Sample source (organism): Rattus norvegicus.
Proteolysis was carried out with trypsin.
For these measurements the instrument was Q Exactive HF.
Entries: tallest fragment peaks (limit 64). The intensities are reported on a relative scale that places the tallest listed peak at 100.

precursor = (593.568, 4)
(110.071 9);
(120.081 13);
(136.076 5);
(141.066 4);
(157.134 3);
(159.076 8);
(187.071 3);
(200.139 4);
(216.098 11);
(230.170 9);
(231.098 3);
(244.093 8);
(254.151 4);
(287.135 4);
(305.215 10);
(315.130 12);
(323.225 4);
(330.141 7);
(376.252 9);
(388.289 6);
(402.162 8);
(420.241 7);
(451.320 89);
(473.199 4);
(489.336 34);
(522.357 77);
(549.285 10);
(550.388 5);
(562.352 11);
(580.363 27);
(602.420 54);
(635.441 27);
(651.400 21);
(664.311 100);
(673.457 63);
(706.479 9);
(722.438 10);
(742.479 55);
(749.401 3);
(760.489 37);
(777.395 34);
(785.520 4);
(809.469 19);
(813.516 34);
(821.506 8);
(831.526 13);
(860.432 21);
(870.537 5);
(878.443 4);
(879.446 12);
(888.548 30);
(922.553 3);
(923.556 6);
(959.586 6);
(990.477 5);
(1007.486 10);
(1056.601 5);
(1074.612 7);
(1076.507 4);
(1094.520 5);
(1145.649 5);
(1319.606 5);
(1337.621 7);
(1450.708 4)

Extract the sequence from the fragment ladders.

With a charge of 4+, the precursor at m/z 593.568 amounts to 2370.243 Da as a neutral molecule.

Here is the y series, read from the C-terminus and starting from water plus a proton (19.018):
y1 451.320: +432.302 = K(+304.21)
y2 580.363: +129.043 = E
y3 651.400: +71.037 = A
y4 722.438: +71.038 = A
y5 809.469: +87.031 = S
y6 922.553: +113.084 = L/I
Going from the last y ion to the whole peptide (MH+): 1448.70 = a gap that this step does not resolve

b series | from N-terminus | start H+ (1.007):
b1 420.241: +419.234 = D with the terminal +304.21
b2 549.285: +129.044 = E
b3 664.311: +115.026 = D
b4 777.395: +113.084 = L/I
b5 878.443: +101.048 = T
b6 1007.486: +129.043 = E
b7 1094.520: +87.034 = S

From b 1094.520, y 922.553 and the neutral mass: 355.18 = a gap that this step does not resolve

Together the steps give [TMTpro]-DEDLTES(355.18 Da)LSAAEK[TMTpro], with each open stretch written as its mass. Leu and Ile weigh the same, so both are written L.

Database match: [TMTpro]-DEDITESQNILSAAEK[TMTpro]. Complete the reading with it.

355.18 Da is QNI, whose residues add up to 355.186.
The peptide's calculated mass is 2370.241 Da.

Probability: 99%
Explained peaks: 305.215 -> tag ion, 330.141 -> int SQN, 420.241 -> b1, 451.320 -> y1, 549.285 -> b2, 562.352 -> y2-H2O, 580.363 -> y2, 651.400 -> y3, 664.311 -> b3, 722.438 -> y4, 749.401 -> a4, 777.395 -> b4, 809.469 -> y5, 860.432 -> b5-H2O, 878.443 -> b5, 922.553 -> y6, 1007.486 -> b6, 1076.507 -> b7-H2O, 1094.520 -> b7
Probably mixed in: [TMTpro]-ALIASAGADALAK[TMTpro]/3 at m/z 594.03, with 489.336 -> b2, 522.357 -> y2, 602.420 -> b3, 635.441 -> y3, 673.457 -> b4, 706.479 -> y4, 760.489 -> b5, 821.506 -> y5, 831.526 -> b6, 888.548 -> b7, 959.586 -> b8, 1074.612 -> b9, 1145.649 -> b10